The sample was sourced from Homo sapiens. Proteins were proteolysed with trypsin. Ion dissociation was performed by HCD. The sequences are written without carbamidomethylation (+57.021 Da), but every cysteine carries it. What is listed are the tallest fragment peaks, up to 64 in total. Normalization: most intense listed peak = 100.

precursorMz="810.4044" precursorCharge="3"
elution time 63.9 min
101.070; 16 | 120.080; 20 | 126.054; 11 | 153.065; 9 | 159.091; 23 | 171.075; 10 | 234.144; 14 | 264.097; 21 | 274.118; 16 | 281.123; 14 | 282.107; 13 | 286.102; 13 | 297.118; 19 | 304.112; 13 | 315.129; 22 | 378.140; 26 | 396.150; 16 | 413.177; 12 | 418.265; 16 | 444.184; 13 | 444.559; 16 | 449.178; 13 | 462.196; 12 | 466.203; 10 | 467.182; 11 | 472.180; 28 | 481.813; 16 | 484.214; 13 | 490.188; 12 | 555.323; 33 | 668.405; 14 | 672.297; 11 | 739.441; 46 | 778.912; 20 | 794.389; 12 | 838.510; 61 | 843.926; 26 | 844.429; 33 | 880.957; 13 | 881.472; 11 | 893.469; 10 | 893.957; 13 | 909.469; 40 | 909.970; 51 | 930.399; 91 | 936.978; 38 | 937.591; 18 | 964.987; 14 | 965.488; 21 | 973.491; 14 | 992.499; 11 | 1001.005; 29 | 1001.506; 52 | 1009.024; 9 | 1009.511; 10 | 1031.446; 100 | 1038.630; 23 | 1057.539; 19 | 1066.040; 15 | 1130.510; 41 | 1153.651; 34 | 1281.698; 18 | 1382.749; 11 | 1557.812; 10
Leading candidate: [+42.0106]-QQNAQGGFSSTQDTVVALHALSK
Assignment confidence: 0.99
Other possibilities: none found
Mods: acetylation on the N-terminus
Formula: C103H165N31O37
Calculated monoisotopic mass: 2428.1983 Da
Order taken from the database: G7-F8, A20-L21, S22-K23
Peak assignments: 101.07 imm. Q, 120.08 imm. F, 171.08 b1, 234.14 y2, 281.12 b2-18, 282.11 b2-17, 396.15 b3-17, 413.18 b3, 418.27 y4, 466.20 b4-18, 467.18 b4-17, 484.21 b4, 555.32 y5, 668.41 y6, 739.44 y7, 778.91 y15^2+, 838.51 y8, 843.93 y16-17^2+, 844.43 y16-17^2+ 13C, 880.96 y17^2+, 909.47 y18^2+, 909.97 y18^2+ 13C, 937.59 y9, 964.99 y19-17^2+, 965.49 y19-17^2+ 13C, 973.49 y19^2+, 1009.02 y20^2+, 1038.63 y10, 1057.54 y21-17^2+, 1066.04 y21^2+, 1153.65 y11, 1281.70 y12, 1382.75 y13